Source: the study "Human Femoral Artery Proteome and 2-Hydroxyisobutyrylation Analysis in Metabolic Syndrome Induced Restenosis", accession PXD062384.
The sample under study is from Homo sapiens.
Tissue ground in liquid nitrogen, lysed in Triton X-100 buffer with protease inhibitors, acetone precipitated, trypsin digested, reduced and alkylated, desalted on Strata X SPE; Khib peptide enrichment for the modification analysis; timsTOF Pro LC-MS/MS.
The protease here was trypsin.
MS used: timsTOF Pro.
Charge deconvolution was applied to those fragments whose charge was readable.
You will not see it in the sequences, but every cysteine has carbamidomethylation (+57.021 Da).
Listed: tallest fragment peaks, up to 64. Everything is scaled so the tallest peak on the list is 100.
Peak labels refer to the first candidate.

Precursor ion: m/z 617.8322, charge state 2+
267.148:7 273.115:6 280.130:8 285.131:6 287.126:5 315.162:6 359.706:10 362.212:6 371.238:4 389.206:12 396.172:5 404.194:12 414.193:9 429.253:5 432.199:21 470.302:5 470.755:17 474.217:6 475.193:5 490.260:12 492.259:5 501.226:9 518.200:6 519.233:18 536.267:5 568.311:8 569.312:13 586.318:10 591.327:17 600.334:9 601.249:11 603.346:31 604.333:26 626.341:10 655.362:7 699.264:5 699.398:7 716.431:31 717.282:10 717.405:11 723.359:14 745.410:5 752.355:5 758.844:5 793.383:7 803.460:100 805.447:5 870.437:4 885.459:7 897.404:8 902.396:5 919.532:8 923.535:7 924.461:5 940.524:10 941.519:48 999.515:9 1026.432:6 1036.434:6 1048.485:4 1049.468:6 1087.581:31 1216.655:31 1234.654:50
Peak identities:
y5 490.260
y6 +L 603.346
y7 +L 716.431
y8 +S 803.460
y9 +H 940.524
y9^2+ 470.755
y10 +F 1087.581
b3 +FFH 432.199
b4 +S 519.233
b6 +LL 745.410
y3-17 315.162
y6-17 586.318
y7-17 699.398
b3-18 414.193
b4-18 501.226
b8-18 885.459
b9-18 999.515
b10-17^2+ 536.267
a2 267.148
a6 717.405
parent 1234.654
First choice: FFHSLLGTNAK (near certain, 99%)
Modifications: none
Elemental formula: C58H87N15O15
Bonds covered: 6 of 10
Organism: Homo sapiens
Measured neutral mass: 1233.650 Da
Order not fixed by the main ion series: G7-K11